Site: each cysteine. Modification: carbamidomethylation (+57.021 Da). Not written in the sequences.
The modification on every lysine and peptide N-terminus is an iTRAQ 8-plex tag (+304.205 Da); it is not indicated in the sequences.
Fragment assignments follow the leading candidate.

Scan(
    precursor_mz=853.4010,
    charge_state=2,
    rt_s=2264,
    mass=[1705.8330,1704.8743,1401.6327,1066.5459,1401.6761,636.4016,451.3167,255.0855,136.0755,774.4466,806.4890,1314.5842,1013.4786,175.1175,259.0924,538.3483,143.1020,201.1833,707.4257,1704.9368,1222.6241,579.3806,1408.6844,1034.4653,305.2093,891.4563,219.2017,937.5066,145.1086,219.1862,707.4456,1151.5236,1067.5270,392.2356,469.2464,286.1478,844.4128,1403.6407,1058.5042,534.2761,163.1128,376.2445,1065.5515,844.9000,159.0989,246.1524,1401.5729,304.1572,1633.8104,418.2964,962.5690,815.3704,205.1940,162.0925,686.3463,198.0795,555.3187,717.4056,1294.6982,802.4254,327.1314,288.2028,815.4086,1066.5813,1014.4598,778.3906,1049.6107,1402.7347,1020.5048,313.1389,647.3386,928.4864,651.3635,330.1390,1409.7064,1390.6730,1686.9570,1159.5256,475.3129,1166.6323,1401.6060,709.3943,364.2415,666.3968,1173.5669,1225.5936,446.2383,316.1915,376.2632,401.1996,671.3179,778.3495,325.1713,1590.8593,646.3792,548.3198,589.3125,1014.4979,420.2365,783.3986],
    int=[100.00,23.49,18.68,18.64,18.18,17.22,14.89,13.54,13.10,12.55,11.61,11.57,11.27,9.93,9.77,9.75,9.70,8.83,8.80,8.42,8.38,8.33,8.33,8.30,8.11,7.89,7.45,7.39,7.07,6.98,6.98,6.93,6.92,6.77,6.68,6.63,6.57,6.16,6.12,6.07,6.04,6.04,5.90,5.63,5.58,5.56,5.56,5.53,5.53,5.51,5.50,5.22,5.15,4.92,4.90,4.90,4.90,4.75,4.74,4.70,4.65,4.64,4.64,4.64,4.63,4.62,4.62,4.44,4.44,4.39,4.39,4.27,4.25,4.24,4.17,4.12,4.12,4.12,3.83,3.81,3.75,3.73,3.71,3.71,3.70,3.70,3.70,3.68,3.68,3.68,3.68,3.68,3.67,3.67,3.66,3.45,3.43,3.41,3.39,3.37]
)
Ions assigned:
| m/z | ion |
|---|---|
| 136.0755 | imm. Y |
| 175.1175 | y1 |
| 286.1478 | y2-NH3 |
| 305.2093 | intact tag |
| 364.2415 | a1 |
| 392.2356 | b1 |
| 446.2383 | y7^2+ |
| 555.3187 | b2 |
| 647.3386 | y5 |
| 686.3463 | b3 |
| 778.3495 | y6 |
| 815.4086 | b4 |
| 844.4128 | parent-H2O^2+ |
| 844.9000 | parent-NH3^2+ |
| 891.4563 | y7 |
| 928.4864 | b5 |
| 1020.5048 | y8 |
| 1151.5236 | y9 |
| 1173.5669 | b7 |
| 1314.5842 | y10 |
| 1403.6407 | b9 |
| 1705.8330 | parent |
Possible sequences:
* SYMEIMNMVQR (0.99)
Modifications: only the fixed ones; Backbone bonds with an ion: 9 of 10; Measured neutral mass: 1704.787 Da
Further peaks fit a co-eluting peptide: AVGNAGYEVGADVSGVVAGGAK/3 at m/z 852.78, with y1 451.3167, b2 475.3129, y3 579.3806, y4 636.4016, b4 646.3792, y5 707.4456, b6 774.4466, b7 937.5066, b8 1066.5459, b10 1222.6241

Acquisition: The biological material was derived from Arachis hypogaea. Experimental condition: run type: fraction series; material: shell; extract: high-pH reversed-phase peptide fraction; itraq channels: mixed treatment conditions. Digest: trypsin. Instrument: TripleTOF 5600.